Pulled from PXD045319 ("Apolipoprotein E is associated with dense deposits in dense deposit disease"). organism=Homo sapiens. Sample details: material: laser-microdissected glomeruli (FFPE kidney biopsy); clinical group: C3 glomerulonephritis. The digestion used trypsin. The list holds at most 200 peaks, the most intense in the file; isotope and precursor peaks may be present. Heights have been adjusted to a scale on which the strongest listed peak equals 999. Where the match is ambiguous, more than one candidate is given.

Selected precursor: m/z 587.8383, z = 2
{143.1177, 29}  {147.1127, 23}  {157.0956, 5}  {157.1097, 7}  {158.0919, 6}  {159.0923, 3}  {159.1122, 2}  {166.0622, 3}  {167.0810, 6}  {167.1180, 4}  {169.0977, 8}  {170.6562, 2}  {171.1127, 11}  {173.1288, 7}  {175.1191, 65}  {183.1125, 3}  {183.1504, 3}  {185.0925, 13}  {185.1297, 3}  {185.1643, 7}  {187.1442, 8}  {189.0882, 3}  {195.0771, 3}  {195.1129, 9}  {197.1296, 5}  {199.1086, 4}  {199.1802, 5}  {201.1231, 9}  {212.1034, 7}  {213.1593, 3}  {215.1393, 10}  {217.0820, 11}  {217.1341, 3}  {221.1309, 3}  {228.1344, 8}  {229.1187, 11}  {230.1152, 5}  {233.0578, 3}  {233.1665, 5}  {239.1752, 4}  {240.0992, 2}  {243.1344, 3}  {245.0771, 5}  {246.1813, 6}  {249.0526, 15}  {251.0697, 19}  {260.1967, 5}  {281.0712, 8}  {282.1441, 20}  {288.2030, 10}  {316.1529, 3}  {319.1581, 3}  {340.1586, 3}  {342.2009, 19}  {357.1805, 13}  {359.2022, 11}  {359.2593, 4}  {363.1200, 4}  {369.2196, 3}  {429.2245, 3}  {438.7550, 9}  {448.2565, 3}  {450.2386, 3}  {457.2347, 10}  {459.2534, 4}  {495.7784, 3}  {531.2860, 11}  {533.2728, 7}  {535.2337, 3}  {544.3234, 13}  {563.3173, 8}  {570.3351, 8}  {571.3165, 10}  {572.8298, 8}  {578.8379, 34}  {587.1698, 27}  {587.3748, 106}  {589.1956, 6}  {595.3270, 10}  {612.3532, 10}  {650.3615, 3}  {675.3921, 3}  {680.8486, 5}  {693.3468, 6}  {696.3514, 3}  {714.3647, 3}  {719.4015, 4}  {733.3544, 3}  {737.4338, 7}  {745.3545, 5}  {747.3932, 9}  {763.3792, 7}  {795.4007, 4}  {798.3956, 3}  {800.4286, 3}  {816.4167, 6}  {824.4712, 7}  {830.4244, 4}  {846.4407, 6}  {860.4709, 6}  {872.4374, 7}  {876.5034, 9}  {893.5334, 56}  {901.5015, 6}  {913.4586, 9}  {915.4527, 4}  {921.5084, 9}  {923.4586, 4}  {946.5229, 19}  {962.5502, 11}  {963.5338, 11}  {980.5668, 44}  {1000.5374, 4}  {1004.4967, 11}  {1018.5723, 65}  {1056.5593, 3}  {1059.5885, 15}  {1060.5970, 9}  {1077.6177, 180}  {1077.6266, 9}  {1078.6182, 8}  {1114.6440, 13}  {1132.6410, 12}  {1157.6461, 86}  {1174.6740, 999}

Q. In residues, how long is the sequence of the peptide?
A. 11 amino acid residues.

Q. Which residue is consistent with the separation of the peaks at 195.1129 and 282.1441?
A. A residue mass of 87.0320, that of serine (S), matches the observed gap of 87.0312.

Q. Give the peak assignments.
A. 157.11 is y1-H2O | 158.09 is y1-NH3 | 167.12 is a2 | 175.12 is y1 | 195.11 is b2 | 282.14 is b3 | 359.20 is y3 | 438.76 is y8-NH3^2+ | 448.26 is b9-H2O^2+ | 450.24 is b5 | 563.32 is b6 | 578.84 is precursor-H2O^2+ | 595.33 is y5-NH3 | 612.35 is y5 | 876.50 is y8-NH3 | 893.53 is y8 | 962.55 is y9-H2O | 963.53 is y9-NH3 | 980.57 is y9 | 1077.62 is y10 | 1078.62 is y10 isotope | 1174.67 is precursor

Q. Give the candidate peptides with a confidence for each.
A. PPSPALPRPSR
Est. probability: 0.99